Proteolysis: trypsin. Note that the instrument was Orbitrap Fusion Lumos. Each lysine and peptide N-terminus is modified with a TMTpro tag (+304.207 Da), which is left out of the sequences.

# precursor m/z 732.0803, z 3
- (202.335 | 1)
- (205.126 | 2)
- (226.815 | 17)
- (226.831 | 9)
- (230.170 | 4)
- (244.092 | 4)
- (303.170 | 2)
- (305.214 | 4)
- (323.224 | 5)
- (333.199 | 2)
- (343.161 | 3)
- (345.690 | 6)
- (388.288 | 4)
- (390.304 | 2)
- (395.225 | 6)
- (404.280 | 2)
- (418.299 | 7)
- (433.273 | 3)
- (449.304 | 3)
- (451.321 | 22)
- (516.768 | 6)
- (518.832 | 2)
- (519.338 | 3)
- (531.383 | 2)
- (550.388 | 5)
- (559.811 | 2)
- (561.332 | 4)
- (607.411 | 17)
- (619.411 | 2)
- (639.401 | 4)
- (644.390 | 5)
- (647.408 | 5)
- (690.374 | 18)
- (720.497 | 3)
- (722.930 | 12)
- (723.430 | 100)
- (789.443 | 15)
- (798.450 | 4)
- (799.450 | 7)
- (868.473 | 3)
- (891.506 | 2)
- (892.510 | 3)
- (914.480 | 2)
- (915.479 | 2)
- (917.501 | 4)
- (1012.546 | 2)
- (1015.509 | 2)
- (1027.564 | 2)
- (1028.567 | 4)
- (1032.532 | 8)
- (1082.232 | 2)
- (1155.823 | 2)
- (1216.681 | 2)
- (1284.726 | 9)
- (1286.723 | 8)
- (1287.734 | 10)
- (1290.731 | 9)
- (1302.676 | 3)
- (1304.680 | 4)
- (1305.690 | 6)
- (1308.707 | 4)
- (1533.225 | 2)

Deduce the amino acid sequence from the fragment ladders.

The neutral mass calculated from the precursor m/z 732.0803 and charge 3+ is 2193.219 Da.

The y series goes from the C-terminus, and its starting value is water plus a proton (19.018):
y1 451.321: +432.303 = K(+304.21)
y2 550.388: +99.067 = V
y3 607.411: +57.023 = G
y4 720.497: +113.086 = L/I
Between the last y ion and the whole peptide (MH+): 1473.73 = a stretch that the mass alone does not identify

b ions, from the N-terminus, starting at a proton (1.007):
b 433.273: +432.266 = a gap consistent with Q, or A + G, after taking off the terminal +304.21
b 561.332: +128.059 = Q
b 690.374: +129.042 = E
b 789.443: +99.069 = V
b 917.501: +128.058 = Q
b 1032.532: +115.031 = D

Given the precursor mass, the b ion at 1032.532 and the y ion at 720.497 break bonds that are 442.20 apart: a stretch that the mass alone does not identify

So far the sequence reads [gap 432.266]QEVQD[gap 442.20]LGVK, with masses in place of the unread parts. I and L are not distinguished.

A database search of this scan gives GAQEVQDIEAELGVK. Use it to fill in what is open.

[TMTpro]-GA accounts for the 432.266 gap (calc. 432.266).
IEAE accounts for the 442.20 gap (calc. 442.206).
The whole peptide comes to 2193.214 Da, against 2193.219 measured.

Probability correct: 99%
Annotation:
451.321,y1 +K
550.388,y2 +V
607.411,y3 +G
720.497,y4 +L
433.273,b2 +GA
561.332,b3 +Q
690.374,b4 +E
789.443,b5 +V
917.501,b6 +Q
1032.532,b7 +D
1015.509,b7-NH3
343.161,internal-VQD
305.214,tag ion